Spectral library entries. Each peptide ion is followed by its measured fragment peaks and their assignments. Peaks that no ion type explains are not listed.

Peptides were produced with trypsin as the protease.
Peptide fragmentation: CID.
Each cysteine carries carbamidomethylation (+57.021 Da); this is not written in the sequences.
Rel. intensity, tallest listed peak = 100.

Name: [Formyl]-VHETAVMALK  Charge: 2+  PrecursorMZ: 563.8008
862.470; 18 [y8+]
715.412; 36 [y7-H2O+]
665.317; 30 [b6+]
647.315; 29 [b6-H2O+]
566.259; 20 [b5+]
555.302; 100 [p-H2O++ M+1]
554.797; 88 [p-H2O++]
548.252; 34 [b5-H2O+]
500.268; 16 [y9++]
394.172; 52 [b3+]
265.128; 18 [b2+]
260.197; 56 [y2+]
237.134; 47 [a2+]
147.115; 41 [y1+]
110.071; 60 [immonium H]
86.096; 59 [immonium L/I]
ID confidence: 0.90